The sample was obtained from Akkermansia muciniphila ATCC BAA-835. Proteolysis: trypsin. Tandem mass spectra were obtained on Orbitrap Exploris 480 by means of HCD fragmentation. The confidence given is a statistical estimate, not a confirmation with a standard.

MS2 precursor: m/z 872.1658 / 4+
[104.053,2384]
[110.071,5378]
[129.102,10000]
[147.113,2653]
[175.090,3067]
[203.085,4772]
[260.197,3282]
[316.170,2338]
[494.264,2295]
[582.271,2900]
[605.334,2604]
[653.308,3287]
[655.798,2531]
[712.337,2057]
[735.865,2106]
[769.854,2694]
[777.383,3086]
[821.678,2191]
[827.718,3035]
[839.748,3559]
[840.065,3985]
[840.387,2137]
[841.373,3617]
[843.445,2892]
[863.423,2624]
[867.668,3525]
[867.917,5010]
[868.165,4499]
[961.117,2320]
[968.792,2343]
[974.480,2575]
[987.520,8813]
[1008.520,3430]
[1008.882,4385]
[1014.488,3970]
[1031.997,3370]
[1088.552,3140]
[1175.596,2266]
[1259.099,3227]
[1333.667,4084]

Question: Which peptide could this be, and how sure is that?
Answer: MALEHAGMKPEDIDYVNTHGTSTPLGDICEIK (0.99)

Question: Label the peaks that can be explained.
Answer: M immonium = 104.053; H immonium = 110.071; y1-H2O = 129.102; y1 = 147.113; a2 = 175.090; b2 = 203.085; y2 = 260.197; b3 = 316.170; y9(2+) = 494.264; b5 = 582.271; y5 = 605.334; b6 = 653.308; b12(2+) = 655.798; b13(2+) = 712.337; y14(2+) = 735.865; b14(2+) = 769.854; y7 = 777.383; b8 = 841.373; p-H2O(4+) = 867.668; p-NH3(4+) = 867.917; p-NH3(4+)+i = 868.165; b27(3+) = 961.117; y27(3+) = 968.792; y18(2+) = 974.480; y9 = 987.520; y28(3+) = 1014.488; y19(2+) = 1031.997; y11 = 1175.596; y23(2+) = 1259.099; y13 = 1333.667

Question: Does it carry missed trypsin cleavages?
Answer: No missed sites.

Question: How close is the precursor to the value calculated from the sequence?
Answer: Calculated m/z 872.1651 implies an error of +0.8 ppm.